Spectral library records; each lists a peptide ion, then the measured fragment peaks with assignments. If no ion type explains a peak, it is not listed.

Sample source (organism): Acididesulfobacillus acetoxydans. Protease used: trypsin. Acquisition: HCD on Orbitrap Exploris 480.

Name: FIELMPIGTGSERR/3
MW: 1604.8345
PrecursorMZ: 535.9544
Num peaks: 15
120.0814 543 F immonium
175.1199 437 y1+
233.1662 547 a2+
261.1620 159 b2+
331.2224 59 y2+
390.2043 85 b3+
478.2535 87 y9-NH3++
486.7676 560 y9++
552.2889 286 y10++
608.8306 378 y11++
664.3448 218 y12-H2O++
673.3517 999 y12++
729.8945 132 y13++
745.3616 66 y7-NH3+
955.5002 77 y9-NH3+
Conf.: 99%

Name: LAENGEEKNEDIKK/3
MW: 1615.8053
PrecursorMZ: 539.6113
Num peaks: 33
102.0558 57 E immonium
129.1030 479 y1-H2O+
130.0873 67 y1-NH3+
147.1136 169 y1+
157.1344 444 a2+
173.0941 25 int. AE-CO
185.1292 295 b2+
201.0889 55 int. AE
242.1870 38 int. IK
257.1982 36 y2-H2O+
258.1452 31 int. EK
275.2090 121 y2+
283.1076 25 int. ENG-H2O
301.1154 37 int. ENG
314.1759 28 b3+
388.2927 149 y3+
493.2715 34 y8-H2O++
502.2753 39 y8++
503.3175 47 y4+
595.3102 155 y10++
643.8170 78 y11-NH3++
652.3301 325 y11++
707.8449 220 y12-H2O++
708.3453 281 y12-NH3++
716.8523 638 y12++
743.3647 50 y13-H2O++
743.8642 152 y13-NH3++
746.4061 98 y6+
752.3718 999 y13++
874.5036 60 y7+
1003.5454 52 y8+
1189.6160 52 y10+
1229.5210 78 b11+
Conf.: 99%